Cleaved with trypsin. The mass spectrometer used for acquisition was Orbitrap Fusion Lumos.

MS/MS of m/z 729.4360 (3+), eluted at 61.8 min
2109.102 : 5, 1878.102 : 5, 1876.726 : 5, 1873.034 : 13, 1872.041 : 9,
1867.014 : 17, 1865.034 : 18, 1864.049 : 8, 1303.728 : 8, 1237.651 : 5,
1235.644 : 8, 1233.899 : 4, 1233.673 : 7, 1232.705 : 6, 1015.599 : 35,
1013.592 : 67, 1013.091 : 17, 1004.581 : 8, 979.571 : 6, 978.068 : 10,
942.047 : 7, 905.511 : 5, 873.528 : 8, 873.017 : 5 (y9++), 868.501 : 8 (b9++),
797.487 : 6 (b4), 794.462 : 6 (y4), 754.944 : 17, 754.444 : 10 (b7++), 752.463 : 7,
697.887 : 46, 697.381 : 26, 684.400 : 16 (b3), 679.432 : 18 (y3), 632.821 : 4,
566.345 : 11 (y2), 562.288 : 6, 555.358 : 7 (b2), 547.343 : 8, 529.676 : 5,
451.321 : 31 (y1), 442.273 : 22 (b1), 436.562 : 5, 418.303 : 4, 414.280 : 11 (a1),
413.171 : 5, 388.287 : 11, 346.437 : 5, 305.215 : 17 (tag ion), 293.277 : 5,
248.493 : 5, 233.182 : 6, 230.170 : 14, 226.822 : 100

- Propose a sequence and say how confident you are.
  [TMTpro]-HLELYK[TMTpro]DIDK[TMTpro]
Match confidence: confident